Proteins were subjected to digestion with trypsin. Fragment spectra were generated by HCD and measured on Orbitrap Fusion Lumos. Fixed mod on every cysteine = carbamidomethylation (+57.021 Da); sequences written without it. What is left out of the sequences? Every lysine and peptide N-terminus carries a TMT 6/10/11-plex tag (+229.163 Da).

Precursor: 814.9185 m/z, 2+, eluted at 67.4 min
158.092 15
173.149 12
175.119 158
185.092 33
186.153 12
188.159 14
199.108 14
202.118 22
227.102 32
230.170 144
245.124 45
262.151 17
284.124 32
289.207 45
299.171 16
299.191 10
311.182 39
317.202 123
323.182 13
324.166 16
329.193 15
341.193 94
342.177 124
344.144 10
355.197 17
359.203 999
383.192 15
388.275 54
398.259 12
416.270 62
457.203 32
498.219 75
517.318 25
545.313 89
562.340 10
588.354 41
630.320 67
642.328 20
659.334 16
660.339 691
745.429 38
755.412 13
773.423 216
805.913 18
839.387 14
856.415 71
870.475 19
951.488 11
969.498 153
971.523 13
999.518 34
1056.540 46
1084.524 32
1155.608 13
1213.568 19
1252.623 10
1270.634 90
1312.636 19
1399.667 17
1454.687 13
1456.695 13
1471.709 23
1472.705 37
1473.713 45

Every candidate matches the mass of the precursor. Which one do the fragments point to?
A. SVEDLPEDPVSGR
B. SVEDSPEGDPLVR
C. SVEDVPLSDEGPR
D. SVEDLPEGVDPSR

Choice D, SVEDLPEGVDPSR.

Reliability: 99%
Fragment matches:
| m/z | ion |
|---|---|
| 359.20 | y3 |
| 660.34 | b4 |
| 773.42 | b5 |
| 175.12 | y1 |
| 969.50 | y9 |
| 230.17 | cleaved tag |
| 342.18 | y3-NH3 |
| 317.20 | b1 |
| 341.19 | y3-H2O |
| 1270.63 | b10 |
| 545.31 | b3 |
| 498.22 | int(PEGVD) |
| 856.42 | y8 |
| 630.32 | y6 |
| 416.27 | b2 |
| 388.28 | a2 |
| 1056.54 | b8 |
| 289.21 | a1 |
| 245.12 | y2-NH3 |
| 745.43 | a5 |
| 999.52 | b7 |
| 185.09 | int(PS) |
| 227.10 | int(PE) |
| 457.20 | y4-NH3 |
| 284.12 | int(PEG) |
| 1084.52 | y10 |
| 517.32 | a3 |
| 642.33 | b4-H2O |
| 1213.57 | y11 |
| 1312.64 | y12 |
| 870.48 | b6 |
| 805.91 | parent-H2O++ |
| 262.15 | y2 |
| 158.09 | y1-NH3 |
| 383.19 | int(PEGV) |
| 199.11 | int(PE-CO) |
| 839.39 | y8-NH3 |
| 1155.61 | b9 |
| 971.52 | a7 |
| 755.41 | b5-H2O |
| 398.26 | b2-H2O |
| 951.49 | y9-H2O |
| 344.14 | int(VED) |
| 1252.62 | b10-H2O |